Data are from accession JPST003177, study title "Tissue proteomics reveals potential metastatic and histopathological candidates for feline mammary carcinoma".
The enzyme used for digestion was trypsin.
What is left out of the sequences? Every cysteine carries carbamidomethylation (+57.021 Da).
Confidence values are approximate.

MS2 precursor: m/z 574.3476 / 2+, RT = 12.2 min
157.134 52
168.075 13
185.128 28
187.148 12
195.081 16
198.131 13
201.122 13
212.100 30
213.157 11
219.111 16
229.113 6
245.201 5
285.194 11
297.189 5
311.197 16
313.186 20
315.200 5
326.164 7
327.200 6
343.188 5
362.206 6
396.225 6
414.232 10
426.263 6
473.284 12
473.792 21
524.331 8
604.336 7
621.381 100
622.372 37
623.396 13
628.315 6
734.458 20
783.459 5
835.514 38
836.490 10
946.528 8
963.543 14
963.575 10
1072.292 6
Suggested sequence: ALQTLPVHIR
How sure: 99%
Lower-ranked matches: nothing close
Matched intensity: 54%
Bond coverage: 5 of 9
Observed mass: 1146.681 Da
Residues whose order the peaks leave open: A1-L2, V7-R10
Peak assignments:
* 157.134 = a2
* 185.128 = b2
* 285.194 = a3
* 311.197 = y5^2+
* 313.186 = b3
* 396.225 = b4-18
* 414.232 = b4
* 473.284 = y8-18^2+
* 524.331 = y4
* 621.381 = y5
* 734.458 = y6
* 835.514 = y7
* 946.528 = y8-17
* 963.575 = y8